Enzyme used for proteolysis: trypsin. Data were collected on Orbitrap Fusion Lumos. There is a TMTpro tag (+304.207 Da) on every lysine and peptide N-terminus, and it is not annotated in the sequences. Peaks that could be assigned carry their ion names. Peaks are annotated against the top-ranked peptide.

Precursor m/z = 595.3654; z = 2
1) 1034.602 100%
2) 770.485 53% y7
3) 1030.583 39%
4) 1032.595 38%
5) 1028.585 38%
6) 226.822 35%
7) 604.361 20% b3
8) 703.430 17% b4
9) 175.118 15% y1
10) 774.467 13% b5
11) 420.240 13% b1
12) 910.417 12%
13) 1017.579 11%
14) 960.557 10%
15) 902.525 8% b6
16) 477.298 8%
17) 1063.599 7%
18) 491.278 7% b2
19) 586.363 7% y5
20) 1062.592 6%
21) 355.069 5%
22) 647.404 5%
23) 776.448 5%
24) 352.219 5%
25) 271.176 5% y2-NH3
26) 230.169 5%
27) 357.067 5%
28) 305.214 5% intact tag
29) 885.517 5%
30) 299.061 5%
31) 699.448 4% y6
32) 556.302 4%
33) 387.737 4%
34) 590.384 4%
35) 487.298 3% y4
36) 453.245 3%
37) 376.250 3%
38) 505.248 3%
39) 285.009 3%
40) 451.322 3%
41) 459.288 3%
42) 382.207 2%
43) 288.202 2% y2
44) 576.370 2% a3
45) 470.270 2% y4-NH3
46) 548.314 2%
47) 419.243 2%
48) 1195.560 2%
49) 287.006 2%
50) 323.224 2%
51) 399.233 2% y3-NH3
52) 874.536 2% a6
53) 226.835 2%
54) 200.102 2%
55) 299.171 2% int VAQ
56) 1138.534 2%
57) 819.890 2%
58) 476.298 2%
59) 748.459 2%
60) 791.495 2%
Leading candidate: DAIVAQLR
ID confidence: secure, 99%
PTMs: only the fixed ones
Precursor mass error: +1.0 ppm
Backbone bonds with an ion: 7 of 7
Order taken from the database: none